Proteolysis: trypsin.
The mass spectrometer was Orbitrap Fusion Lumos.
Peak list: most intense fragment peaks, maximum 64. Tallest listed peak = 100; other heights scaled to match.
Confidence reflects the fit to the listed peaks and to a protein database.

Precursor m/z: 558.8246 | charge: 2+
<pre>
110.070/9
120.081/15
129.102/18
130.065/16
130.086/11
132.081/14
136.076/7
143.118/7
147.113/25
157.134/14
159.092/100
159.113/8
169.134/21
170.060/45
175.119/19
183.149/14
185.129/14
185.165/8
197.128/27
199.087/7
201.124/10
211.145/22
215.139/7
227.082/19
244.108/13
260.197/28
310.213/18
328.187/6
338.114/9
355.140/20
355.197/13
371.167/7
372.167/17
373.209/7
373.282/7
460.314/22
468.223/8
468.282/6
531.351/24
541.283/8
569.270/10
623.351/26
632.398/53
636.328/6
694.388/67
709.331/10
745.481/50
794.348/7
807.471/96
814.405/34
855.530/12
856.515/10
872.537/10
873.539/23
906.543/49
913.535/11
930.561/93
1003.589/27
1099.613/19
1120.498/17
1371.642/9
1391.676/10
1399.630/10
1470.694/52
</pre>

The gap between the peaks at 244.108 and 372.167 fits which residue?
A difference of 128.059 is observed; it matches glutamine (Q), residue mass 128.059.

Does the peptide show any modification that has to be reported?
Nope.

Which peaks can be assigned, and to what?
159.092  imm(W)
930.561  y9
632.398  y6
745.481  y7
260.197  y2
147.113  y1
531.351  y5
873.539  y8
460.314  y4
355.140  b3-NH3
129.102  y1-H2O
372.167  b3
244.108  b2
855.530  y8-H2O
130.086  y1-NH3
913.535  y9-NH3
856.515  y8-NH3
569.270  b5-NH3
468.223  b4-NH3
373.282  y3
373.209  internal-LTAS

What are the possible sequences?
WGQLTASILK
Confidence in the match: 99%
Next best: nothing close

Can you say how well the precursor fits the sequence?
A theoretical m/z of 558.8242 puts the error at +0.7 ppm.

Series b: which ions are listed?
b2 and b3.